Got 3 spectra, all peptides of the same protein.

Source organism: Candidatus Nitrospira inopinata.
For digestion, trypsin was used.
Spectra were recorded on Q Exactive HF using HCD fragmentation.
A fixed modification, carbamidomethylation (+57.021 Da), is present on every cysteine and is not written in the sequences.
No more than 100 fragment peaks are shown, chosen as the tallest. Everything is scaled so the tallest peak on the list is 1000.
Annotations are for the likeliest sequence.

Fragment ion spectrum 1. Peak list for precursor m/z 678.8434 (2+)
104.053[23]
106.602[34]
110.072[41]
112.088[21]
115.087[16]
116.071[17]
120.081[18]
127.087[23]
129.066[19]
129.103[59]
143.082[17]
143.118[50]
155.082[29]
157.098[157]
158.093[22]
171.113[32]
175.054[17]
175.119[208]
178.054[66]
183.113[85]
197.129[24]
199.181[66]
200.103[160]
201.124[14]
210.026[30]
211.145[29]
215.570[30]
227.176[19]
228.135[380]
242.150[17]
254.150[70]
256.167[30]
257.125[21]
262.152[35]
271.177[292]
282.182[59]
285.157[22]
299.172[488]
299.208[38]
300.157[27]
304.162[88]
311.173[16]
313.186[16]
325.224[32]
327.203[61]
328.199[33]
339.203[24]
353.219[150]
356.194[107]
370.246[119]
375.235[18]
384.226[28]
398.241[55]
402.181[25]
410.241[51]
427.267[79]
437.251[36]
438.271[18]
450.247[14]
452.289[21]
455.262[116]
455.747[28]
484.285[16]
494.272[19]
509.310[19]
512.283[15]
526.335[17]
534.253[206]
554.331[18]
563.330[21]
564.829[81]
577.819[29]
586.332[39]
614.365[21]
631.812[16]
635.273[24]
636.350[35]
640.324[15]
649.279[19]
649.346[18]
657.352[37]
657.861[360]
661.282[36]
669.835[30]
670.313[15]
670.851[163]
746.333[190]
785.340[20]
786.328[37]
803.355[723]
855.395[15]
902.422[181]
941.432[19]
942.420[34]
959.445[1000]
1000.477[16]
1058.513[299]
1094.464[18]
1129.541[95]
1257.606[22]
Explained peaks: immonium R-NH3 (112.088), AA-CO internal (115.087), GP-CO internal (127.087), GA internal (129.066), a2 (129.103), AA internal (143.082), AV-CO internal (143.118), GP internal (155.082), b2 (157.098), y1-NH3 (158.093), AV internal (171.113), y1 (175.119), GAA internal (200.103), b3 (228.135), AAV internal (242.150), VGP internal (254.150), VGV internal (256.167), a4 (271.177), b4 (299.172), y2 (304.162), GVGP internal (311.173), VGVG internal (313.186), AVGV internal (327.203), a5 (370.246), b5 (398.241), y7^2 (402.181), a6 (427.267), b6-H2O (437.251), b6 (455.262), a7 (526.335), y4 (534.253), b7 (554.331), y5 (649.279), precursor-H2O^2 (669.835), y6 (746.333), y7-H2O (785.340), y7-NH3 (786.328), y7 (803.355), y8 (902.422), y9-H2O (941.432), y9-NH3 (942.420), y9 (959.445), y10 (1058.513), y11 (1129.541), y13 (1257.606)
Potential peptides:
- VGAAVGVGPDTEER: secure

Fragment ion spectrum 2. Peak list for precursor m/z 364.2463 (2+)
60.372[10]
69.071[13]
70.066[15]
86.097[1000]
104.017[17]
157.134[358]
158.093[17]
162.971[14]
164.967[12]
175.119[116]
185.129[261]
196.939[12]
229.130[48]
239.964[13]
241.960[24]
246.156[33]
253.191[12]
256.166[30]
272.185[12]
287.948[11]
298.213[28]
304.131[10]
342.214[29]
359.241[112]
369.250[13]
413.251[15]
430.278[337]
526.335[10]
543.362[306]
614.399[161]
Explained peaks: immonium L/I (86.097), a2 (157.134), y1-NH3 (158.093), y1 (175.119), b2 (185.129), y2-NH3 (229.130), y2 (246.156), AIA internal (256.166), y5^2 (272.185), b3 (298.213), y3-NH3 (342.214), y3 (359.241), b4 (369.250), y4-NH3 (413.251), y4 (430.278), y5-NH3 (526.335), y5 (543.362), y6 (614.399)
Potential peptides:
- LAIALAR: secure

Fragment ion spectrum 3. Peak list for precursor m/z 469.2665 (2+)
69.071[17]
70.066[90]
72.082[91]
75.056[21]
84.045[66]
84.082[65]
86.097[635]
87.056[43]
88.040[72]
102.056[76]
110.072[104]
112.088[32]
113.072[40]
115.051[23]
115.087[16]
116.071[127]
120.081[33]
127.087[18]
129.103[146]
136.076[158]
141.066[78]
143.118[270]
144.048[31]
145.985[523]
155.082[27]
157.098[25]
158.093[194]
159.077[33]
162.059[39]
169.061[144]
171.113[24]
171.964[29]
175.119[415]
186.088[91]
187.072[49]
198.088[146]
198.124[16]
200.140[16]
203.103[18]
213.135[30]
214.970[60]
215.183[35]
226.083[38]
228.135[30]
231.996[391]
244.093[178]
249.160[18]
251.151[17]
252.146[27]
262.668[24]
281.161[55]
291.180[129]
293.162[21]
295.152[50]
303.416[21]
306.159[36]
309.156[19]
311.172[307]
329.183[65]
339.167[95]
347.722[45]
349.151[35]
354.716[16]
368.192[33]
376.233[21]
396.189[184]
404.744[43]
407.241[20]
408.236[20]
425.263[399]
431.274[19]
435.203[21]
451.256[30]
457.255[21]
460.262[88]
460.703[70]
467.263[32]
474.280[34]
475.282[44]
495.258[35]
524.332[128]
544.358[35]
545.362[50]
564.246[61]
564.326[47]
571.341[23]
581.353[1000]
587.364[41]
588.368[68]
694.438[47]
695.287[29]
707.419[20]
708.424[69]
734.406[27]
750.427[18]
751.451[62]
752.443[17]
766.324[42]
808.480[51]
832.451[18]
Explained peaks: immonium V (72.082), immonium E-H2O (84.045), immonium L/I (86.097), GG-CO internal (87.056), a1 (102.056), immonium H (110.072), immonium R-NH3 (112.088), GG internal (115.051), GV-CO internal (129.103), GI-CO internal (143.118), GV internal (157.098), y1-NH3 (158.093), a2 (159.077), b2-H2O (169.061), GI internal (171.113), y1 (175.119), b2 (187.072), b3-H2O (226.083), GGI internal (228.135), b3 (244.093), IH internal (251.151), y4^2 (262.668), y5^2 (291.180), y2-NH3 (295.152), b4-H2O (339.167), y6^2 (347.722), y7^2 (376.233), b5-H2O (396.189), y8^2 (404.744), GVIH internal (407.241), y3-NH3 (408.236), y3 (425.263), precursor-H2O^2 (460.262), b6-H2O (495.258), y4 (524.332), y5-NH3 (564.326), y5 (581.353), y6 (694.438), y8 (808.480)
Potential peptides:
- EGGIGVIHR: secure

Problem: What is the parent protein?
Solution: Inosine-5'-monophosphate dehydrogenase (guaB, A0A0S4KYN7).

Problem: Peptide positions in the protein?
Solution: LAIALAR (58-64), EGGIGVIHR (65-73), VGAAVGVGPDTEER (219-232).

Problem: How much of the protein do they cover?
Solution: Sequence coverage is 6% (30 of 488 residues).